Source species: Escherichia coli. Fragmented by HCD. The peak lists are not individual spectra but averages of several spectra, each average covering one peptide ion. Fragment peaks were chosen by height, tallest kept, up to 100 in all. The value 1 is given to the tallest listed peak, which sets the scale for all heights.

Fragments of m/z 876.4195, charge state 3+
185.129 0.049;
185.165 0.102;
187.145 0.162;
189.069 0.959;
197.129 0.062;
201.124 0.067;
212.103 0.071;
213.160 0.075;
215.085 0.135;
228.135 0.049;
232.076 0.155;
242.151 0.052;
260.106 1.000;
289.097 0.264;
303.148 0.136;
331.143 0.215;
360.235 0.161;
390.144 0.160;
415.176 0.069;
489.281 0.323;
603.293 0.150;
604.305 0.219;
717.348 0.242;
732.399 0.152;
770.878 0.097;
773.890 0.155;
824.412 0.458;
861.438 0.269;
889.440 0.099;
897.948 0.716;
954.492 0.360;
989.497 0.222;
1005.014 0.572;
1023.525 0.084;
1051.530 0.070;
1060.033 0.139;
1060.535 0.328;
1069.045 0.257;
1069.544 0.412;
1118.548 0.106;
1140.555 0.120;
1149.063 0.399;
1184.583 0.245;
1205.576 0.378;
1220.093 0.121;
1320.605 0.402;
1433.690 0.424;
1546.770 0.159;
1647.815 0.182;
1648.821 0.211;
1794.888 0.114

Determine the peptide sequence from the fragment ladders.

Given a precursor m/z of 876.4195 and a charge of 3+, the neutral mass equals 2626.237 Da.

We read the y series from the C-terminus, starting from water plus a proton (19.018):
y? 360.235: +341.217 = an unassigned stretch
y? 489.281: +129.046 = E
y? 604.305: +115.024 = D
y? 732.399: +128.094 = K
y? 861.438: +129.039 = E
y? 989.497: +128.059 = Q
y? 1118.548: +129.051 = E
y? 1205.576: +87.028 = S
y? 1320.605: +115.029 = D
y? 1433.690: +113.085 = L/I
y? 1546.770: +113.080 = L/I
y? 1647.815: +101.045 = T
y? 1794.888: +147.073 = F
Gap between the last y ion and the whole peptide (MH+): 832.36 = an unassigned stretch

b series, read from the N-terminus, starting from a proton (1.007):
b2 189.069: +188.062 = possibly G + M, or S + T
b3 260.106: +71.037 = A
b4 331.143: +71.037 = A

The complement of y 1794.888 lies 502.22 from b 331.143: an unassigned stretch

Sequence with mass gaps: <gap 188.062>AA<gap 502.22>FTLLDSEQEKDE<gap 341.217>. L stands for leucine or isoleucine, which have the same mass.

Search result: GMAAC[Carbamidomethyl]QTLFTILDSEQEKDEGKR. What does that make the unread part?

The gap of 188.062 is GM, calculated 188.062.
The gap of 502.22 is C[Carbamidomethyl]QTL, calculated 502.221.
The gap of 341.217 is GKR, calculated 341.218.
Calculated mass 2626.237 Da; observed 2626.237 Da.

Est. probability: 99%
Fragment ions: 189.07 b2+; 232.08 int(AC[Carbamidomethyl]); 260.11 b3+; 289.10 int(C[Carbamidomethyl]Q); 303.15 a4+; 331.14 b4+; 360.24 y3+; 390.14 int(C[Carbamidomethyl]QT); 489.28 y4+; 603.29 y10++; 604.31 y5+; 717.35 y12++; 732.40 y6+; 773.89 y13++; 824.41 y14++; 861.44 y7+; 889.44 y15-NH3++; 897.95 y15++; 954.49 y16++; 989.50 y8+; 1005.01 y17++; 1060.03 y18-H2O++; 1060.54 y18-NH3++; 1069.05 y18++; 1069.54 y18++ isotope; 1118.55 y9+; 1140.56 y19-NH3++; 1149.06 y19++; 1184.58 y20++; 1205.58 y10+; 1220.09 y21++; 1320.61 y11+; 1433.69 y12+; 1546.77 y13+; 1647.82 y14+; 1648.82 y14+ isotope; 1794.89 y15+